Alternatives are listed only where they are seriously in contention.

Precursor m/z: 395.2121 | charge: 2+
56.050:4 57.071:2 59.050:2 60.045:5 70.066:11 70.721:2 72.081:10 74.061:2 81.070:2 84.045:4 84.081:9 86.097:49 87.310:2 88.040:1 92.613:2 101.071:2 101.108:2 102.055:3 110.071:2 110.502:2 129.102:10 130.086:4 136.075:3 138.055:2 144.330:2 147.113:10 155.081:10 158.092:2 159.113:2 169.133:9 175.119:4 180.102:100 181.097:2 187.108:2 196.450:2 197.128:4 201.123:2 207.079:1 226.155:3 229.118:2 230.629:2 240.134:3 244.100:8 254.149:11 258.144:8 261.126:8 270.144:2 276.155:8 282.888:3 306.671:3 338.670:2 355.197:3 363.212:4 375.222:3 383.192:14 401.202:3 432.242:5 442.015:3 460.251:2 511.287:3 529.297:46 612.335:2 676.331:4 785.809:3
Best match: LM[Oxidation]PGVEK
Est. probability: 99%
Modifications: oxidation on M2
Mass error: -0.7 ppm
Intensity explained: 53%
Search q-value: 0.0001
Precursor neutral mass: 788.410 Da
What each peak is:
56.050 4 ?
57.071 2 ?
59.050 2 ?
60.045 5 ?
70.066 11 P immonium
70.721 2 ?
72.081 10 V immonium
74.061 2 ?
81.070 2 ?
84.045 4 E-H2O immonium
84.081 9 K-NH3 immonium
86.097 49 L/I immonium
87.310 2 ?
88.040 1 ?
92.613 2 ?
101.071 2 ?
101.108 2 K immonium
102.055 3 E immonium
110.071 2 ?
110.502 2 ?
129.102 10 y1-H2O
130.086 4 y1-NH3
136.075 3 ?
138.055 2 ?
144.330 2 ?
147.113 10 y1
155.081 10 ?
158.092 2 ?
159.113 2 ?
169.133 9 ?
175.119 4 ?
180.102 100 ?
181.097 2 ?
187.108 2 ?
196.450 2 ?
197.128 4 b2-CH4SO
201.123 2 ?
207.079 1 ?
226.155 3 ?
229.118 2 ?
230.629 2 ?
240.134 3 ?
244.100 8 ?
254.149 11 internal PGV
258.144 8 y2-H2O
261.126 8 b2
270.144 2 ?
276.155 8 y2
282.888 3 ?
306.671 3 y6-CH4SO^2+
338.670 2 y6^2+
355.197 3 ?
363.212 4 p-CH4SO^2+
375.222 3 y3
383.192 14 internal PGVE
401.202 3 ?
432.242 5 y4
442.015 3 ?
460.251 2 ?
511.287 3 y5-H2O
529.297 46 y5
612.335 2 y6-CH4SO
676.331 4 y6
785.809 3 ?

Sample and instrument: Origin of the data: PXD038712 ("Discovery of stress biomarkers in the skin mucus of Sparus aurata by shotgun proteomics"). The biological source of the sample is Sparus aurata. Sample details: material: skin mucus; treatment: hypoxia. Proteins were subjected to digestion with trypsin. Measured on Q Exactive.